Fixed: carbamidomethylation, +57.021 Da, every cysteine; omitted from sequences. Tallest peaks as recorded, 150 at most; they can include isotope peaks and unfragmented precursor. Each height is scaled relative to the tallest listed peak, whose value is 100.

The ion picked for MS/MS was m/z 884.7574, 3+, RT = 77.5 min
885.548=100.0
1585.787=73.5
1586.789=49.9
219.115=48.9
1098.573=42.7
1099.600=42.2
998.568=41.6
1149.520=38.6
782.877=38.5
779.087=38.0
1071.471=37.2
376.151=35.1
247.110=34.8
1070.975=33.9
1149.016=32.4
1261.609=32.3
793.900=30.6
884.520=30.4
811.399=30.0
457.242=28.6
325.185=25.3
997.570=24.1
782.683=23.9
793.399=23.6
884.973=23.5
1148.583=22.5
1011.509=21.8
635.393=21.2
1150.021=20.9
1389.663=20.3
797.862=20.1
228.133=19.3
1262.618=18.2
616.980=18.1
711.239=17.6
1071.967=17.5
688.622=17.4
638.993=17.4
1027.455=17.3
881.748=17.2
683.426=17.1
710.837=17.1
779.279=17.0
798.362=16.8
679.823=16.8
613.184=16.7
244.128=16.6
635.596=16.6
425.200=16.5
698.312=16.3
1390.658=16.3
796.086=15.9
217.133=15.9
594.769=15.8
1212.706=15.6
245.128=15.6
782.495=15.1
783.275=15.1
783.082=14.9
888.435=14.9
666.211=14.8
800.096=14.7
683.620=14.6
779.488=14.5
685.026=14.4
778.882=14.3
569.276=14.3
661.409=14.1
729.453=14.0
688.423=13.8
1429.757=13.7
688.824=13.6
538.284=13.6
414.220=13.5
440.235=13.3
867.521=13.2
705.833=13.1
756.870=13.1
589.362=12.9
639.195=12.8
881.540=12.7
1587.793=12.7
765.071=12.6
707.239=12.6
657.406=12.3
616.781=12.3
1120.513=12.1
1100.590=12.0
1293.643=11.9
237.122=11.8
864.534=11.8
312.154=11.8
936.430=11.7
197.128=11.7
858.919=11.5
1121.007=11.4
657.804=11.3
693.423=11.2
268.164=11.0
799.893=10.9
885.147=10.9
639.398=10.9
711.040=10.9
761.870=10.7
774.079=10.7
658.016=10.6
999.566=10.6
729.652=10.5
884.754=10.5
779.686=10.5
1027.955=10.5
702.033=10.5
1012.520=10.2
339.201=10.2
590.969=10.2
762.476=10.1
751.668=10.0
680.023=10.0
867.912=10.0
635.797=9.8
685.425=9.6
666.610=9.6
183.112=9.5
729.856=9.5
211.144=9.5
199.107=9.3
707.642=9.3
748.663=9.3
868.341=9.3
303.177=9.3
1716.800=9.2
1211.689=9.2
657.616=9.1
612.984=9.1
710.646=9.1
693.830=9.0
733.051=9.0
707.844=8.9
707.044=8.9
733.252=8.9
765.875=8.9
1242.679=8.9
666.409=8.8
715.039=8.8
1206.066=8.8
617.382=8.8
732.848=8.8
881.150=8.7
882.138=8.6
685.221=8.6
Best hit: M[Oxidation]VEFGGWLMPVQYSSIIEEHQR
Probability correct: 0.99
Mods: oxidation on M1; Precursor error: -0.3 ppm; Backbone bonds with an ion: 12 of 21; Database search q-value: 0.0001; Residues the ladder does not order: M1-V2, F4-L8, P10-V11, Y13-S14, S15-I16, Q21-R22
Annotated peaks: 1585.787 (y13), 1586.789 (y13 iso1), 219.115 (a2), 376.151 (b3), 247.110 (b2), 1261.609 (y10), 793.900 (y13^2 iso1), 811.399 (y6), 325.185 (internal PVQ), 793.399 (y13^2), 1011.509 (y8), 1389.663 (y11), 1262.618 (y10 iso1), 698.312 (y5), 1390.658 (y11 iso1), 569.276 (y4), 440.235 (y3), 1587.793 (y13 iso2), 312.154 (b3-64), 936.430 (b8), 858.919 (y14^2), 884.754 (prec^3), 1012.520 (y8 iso1), 183.112 (b2-64), 303.177 (y2), 1716.800 (y14)

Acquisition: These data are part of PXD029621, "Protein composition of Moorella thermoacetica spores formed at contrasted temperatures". The sample was prepared from Moorella thermoacetica ATCC 39073. The study asks how sporulation temperature affects the structure and protein composition of Moorella thermoacetica spores. Spores were produced at the optimal (55 °C) or low-limit (45 °C) temperature, and total spore protein extracts were compared by label-free shotgun proteomics on three biological replicates per temperature. Recorded for this sample: strain: ATCC 39073; material: spores; treatment: sporulation at 55 °C; medium: meat liver agar; extract: total spore protein extract. Enzyme used for proteolysis: trypsin. Mass spectrometer Exactive Plus, fragmentation HCD.